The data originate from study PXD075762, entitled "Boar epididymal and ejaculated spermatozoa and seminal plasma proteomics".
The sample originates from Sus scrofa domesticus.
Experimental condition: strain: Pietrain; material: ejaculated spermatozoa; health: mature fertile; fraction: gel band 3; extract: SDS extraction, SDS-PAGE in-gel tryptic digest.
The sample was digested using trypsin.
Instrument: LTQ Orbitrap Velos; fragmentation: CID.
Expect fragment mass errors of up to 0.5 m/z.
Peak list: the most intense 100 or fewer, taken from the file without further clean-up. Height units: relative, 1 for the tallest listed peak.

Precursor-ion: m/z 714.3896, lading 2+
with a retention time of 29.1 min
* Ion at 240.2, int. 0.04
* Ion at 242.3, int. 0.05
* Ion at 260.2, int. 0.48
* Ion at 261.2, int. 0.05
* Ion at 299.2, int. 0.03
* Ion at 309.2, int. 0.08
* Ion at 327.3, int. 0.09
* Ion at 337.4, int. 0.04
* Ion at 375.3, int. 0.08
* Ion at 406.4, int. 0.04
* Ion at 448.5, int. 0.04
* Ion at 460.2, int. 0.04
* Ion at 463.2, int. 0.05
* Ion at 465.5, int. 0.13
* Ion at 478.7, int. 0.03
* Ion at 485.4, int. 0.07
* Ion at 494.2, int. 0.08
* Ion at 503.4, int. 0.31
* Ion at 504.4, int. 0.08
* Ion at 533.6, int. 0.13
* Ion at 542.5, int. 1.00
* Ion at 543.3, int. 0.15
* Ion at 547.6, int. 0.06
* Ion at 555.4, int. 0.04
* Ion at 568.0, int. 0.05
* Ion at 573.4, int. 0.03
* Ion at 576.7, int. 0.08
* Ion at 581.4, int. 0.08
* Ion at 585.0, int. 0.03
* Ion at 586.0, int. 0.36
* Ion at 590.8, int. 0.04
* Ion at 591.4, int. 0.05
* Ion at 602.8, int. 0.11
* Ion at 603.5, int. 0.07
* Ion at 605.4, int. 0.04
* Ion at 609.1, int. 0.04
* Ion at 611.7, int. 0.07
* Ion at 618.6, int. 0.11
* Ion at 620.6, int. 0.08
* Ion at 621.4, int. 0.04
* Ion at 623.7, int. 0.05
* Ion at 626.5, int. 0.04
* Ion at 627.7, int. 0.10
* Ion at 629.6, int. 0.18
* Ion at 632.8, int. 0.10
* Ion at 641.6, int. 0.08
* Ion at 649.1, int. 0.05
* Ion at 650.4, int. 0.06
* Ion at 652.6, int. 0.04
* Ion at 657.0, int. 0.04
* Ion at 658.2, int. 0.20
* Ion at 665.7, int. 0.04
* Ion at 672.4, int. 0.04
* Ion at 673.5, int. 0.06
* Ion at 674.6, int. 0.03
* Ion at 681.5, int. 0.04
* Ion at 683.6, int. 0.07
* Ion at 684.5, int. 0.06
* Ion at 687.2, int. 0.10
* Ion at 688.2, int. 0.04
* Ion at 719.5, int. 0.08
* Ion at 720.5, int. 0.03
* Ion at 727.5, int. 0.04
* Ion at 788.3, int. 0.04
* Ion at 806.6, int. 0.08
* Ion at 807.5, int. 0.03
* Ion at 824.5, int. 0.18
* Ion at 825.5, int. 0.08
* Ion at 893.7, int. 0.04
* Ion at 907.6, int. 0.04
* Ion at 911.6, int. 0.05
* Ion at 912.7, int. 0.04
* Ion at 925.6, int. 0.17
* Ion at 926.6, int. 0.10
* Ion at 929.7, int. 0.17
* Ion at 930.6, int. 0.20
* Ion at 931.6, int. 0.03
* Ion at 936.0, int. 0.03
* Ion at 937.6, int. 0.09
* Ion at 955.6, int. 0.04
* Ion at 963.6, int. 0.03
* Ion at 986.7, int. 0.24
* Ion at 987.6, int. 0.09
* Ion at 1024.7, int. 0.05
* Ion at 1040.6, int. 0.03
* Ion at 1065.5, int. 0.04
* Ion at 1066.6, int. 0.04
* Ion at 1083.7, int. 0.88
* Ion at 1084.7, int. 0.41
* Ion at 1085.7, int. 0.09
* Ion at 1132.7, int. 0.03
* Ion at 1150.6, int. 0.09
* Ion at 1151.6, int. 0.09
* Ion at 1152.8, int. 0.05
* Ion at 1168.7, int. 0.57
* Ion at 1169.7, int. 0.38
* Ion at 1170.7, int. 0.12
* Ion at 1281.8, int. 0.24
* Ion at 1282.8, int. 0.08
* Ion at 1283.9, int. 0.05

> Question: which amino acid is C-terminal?
Lysine, K.

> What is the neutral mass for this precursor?
It comes to 1426.765 Da, via (m/z − 1.00728) × 2.

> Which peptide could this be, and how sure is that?
LGSSPGPITDKDIK - 99%

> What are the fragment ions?
- b3-H2O, 240.2
- y2-H2O, 242.3
- y2, 260.2
- b4-H2O, 327.3
- y3, 375.3
- y8++, 465.5
- y4-H2O, 485.4
- y4, 503.4
- y4 13C, 504.4
- y10-H2O++, 533.6
- y10++, 542.5
- y11++, 586.0
- y5, 618.6
- y12-H2O++, 620.6
- y12++, 629.6
- b13++, 641.6
- y13++, 658.2
- y6, 719.5
- y6 13C, 720.5
- b10-H2O, 907.6
- y8-H2O, 911.6
- b10, 925.6
- b10 13C, 926.6
- y8, 929.7
- y9, 986.7
- y9 13C, 987.6
- y10, 1083.7
- y10 13C, 1084.7
- b12-H2O, 1150.6
- b12, 1168.7
- b12 13C, 1169.7
- y11, 1170.7
- b13, 1281.8
- b13 13C, 1282.8